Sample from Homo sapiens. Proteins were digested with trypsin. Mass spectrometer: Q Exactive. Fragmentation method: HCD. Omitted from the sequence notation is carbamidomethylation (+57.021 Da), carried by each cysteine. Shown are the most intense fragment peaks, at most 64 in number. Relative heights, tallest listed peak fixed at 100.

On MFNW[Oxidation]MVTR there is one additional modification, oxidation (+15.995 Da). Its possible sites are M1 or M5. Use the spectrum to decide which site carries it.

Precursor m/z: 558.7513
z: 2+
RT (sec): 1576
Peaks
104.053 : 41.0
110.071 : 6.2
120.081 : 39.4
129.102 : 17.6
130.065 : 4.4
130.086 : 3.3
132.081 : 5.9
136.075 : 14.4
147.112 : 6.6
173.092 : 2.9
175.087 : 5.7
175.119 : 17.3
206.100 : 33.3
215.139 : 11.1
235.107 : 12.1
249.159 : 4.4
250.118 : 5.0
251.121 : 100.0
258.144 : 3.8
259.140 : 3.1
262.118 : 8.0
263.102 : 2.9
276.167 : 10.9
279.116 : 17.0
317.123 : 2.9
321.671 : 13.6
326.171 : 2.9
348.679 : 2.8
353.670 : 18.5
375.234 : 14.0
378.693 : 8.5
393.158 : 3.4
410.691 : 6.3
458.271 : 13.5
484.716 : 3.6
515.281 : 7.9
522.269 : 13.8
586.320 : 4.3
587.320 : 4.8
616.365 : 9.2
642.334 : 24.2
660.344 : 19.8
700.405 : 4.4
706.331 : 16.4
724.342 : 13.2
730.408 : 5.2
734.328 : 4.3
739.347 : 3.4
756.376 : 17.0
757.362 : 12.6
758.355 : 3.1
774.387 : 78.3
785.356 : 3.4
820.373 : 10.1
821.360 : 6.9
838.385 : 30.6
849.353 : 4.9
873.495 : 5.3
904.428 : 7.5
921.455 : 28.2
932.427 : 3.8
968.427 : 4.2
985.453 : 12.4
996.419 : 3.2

Modified at M5: MFNW[Oxidation]M[Oxidation]VTR. M5 fits b2 at 279.116, y4 at 522.269 and y6 at 838.385; the alternative, M1, fails to.

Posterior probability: 90%
Fragment matches:
175.119	y1 +R
276.167	y2 +T
375.234	y3 +V
522.269	y4 +M[Oxidation]
724.342	y5 +W[Oxidation]
838.385	y6 +N
985.453	y7 +F
279.116	b2 +MF
393.158	b3 +N
259.140	y2-17
458.271	y4-64
660.344	y5-64
706.331	y5-18
353.670	y5-18^2
774.387	y6-64
820.373	y6-18
821.360	y6-17
410.691	y6-18^2
921.455	y7-64
968.427	y7-17
484.716	y7-17^2
251.121	a2
262.118	internal-FN
317.123	internal-NW[Oxidation]
104.053	immonium M
120.081	immonium F